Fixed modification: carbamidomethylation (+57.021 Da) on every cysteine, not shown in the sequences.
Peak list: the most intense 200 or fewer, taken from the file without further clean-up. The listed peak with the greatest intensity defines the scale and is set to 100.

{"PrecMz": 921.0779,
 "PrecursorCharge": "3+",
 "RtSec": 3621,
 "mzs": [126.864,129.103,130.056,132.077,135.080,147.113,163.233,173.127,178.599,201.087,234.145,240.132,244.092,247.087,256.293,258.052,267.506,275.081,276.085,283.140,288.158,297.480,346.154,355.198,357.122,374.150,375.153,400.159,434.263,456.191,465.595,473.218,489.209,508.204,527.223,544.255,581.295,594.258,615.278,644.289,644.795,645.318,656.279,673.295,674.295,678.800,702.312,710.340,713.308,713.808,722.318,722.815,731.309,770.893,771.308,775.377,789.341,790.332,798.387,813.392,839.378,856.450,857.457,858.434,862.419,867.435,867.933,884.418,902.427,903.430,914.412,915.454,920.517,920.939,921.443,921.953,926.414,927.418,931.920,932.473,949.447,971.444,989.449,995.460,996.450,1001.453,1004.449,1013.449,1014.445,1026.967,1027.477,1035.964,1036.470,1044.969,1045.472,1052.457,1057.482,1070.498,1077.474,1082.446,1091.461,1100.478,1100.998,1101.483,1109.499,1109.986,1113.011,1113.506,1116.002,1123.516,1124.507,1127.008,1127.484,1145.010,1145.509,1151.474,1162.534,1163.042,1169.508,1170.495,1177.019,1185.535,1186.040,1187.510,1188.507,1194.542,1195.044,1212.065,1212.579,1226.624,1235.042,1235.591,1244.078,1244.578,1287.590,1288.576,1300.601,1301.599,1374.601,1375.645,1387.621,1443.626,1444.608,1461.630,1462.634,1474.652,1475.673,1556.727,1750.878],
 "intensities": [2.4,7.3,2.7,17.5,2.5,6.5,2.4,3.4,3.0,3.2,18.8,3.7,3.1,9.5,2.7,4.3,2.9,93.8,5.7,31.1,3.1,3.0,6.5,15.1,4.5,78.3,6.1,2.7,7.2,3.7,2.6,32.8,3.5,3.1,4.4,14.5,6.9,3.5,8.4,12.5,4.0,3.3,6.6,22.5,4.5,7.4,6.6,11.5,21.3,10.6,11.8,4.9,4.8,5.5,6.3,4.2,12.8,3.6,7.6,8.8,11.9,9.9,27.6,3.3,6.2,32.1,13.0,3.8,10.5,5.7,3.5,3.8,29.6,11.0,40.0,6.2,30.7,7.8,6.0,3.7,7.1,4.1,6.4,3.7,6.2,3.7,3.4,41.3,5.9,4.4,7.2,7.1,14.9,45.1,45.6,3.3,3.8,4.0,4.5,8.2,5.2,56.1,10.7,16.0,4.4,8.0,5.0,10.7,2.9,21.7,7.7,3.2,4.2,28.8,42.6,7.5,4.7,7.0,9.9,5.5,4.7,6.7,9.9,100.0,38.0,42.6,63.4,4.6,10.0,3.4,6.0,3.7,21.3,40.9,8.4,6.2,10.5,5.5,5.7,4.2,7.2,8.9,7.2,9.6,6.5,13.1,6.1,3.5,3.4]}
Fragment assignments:
| m/z | ion |
|---|---|
| 147.11 | y1 +K |
| 234.15 | y2 +S |
| 434.26 | y4 +SL |
| 581.30 | y5 +M(ox) |
| 710.34 | y6 +E |
| 839.38 | y7 +E |
| 926.41 | y8 +S |
| 1013.45 | y9 +S |
| 1100.48 | y10 +S |
| 1187.51 | y11 +S |
| 594.26 | y11^2 |
| 1300.60 | y12 +I |
| 1387.62 | y13 +S |
| 1474.65 | y14 +S |
| 931.92 | y17^2 +KME |
| 996.45 | y18^2 +E |
| 1044.97 | y19^2 +P |
| 1109.50 | y20^2 +E |
| 1145.01 | y21^2 +A |
| 1194.54 | y22^2 +V |
| 1244.08 | y23^2 +V |
| 275.08 | b2 +NC |
| 374.15 | b3 +V |
| 473.22 | b4 +V |
| 544.26 | b5 +A |
| 673.30 | b6 +E |
| 1027.48 | b9 +PEK |
| 644.29 | b11^2 +ME |
| 1374.60 | b12 +S |
| 1461.63 | b13 +S |
| 129.10 | y1-H2O |
| 862.42 | y8-CH4SO |
| 949.45 | y9-CH4SO |
| 1123.52 | y11-CH4SO |
| 1169.51 | y11-H2O |
| 1170.50 | y11-NH3 |
| 1035.96 | y19-H2O^2 |
| 1113.01 | y21-CH4SO^2 |
| 1185.54 | y22-H2O^2 |
| 258.05 | b2-NH3 |
| 357.12 | b3-NH3 |
| 456.19 | b4-NH3 |
| 527.22 | b5-NH3 |
| 656.28 | b6-NH3 |
| 678.80 | b12-H2O^2 |
| 1443.63 | b13-H2O |
| 1444.61 | b13-NH3 |
| 722.32 | b13-H2O^2 |
| 1082.45 | b20-NH3^2 |
| 247.09 | a2 |
| 346.15 | a3 |
| 201.09 | internal AE |
| 288.16 | internal SSI |
| 355.20 | internal PEK |
| 615.28 | internal PEKME |
| 702.31 | internal PEKMES |
| 276.09 | b2 isotope |
| 375.15 | b3 isotope |
| 644.80 | b11^2 isotope |
| 674.30 | b6 isotope |
| 722.82 | b13-H2O^2 isotope |
| 927.42 | y8 isotope |
| 1014.45 | y9 isotope |
| 1036.47 | y19-H2O^2 isotope |
| 1045.47 | y19^2 isotope |
| 1101.48 | y10 isotope |
| 1113.51 | y21-CH4SO^2 isotope |
| 1145.51 | y21^2 isotope |
| 1186.04 | y22-H2O^2 isotope |
| 1188.51 | y11 isotope |
| 1195.04 | y22^2 isotope |
| 1244.58 | y23^2 isotope |
| 1301.60 | y12 isotope |
| 1462.63 | b13 isotope |
Call: NCVVAEPEKMESSISSSSEEM(ox)SLSK
Certainty: confident, 99%
PTMs: oxidation on M21
Chemical formula: C110H185N29O47S3
Matched intensity: 70%
Bond coverage: 21 of 24
Protein match: Alpha-S1-casein (CSN1S1, P47710)
Residues: 74-98
Neutral mass: 2760.212 Da
Order taken from the database: N1-C2, M10-E11, S22-L23

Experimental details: The sample was prepared from Homo sapiens. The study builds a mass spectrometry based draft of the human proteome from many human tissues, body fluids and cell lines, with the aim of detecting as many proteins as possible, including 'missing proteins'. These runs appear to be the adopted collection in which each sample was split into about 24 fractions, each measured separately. Peptide fragmentation: HCD.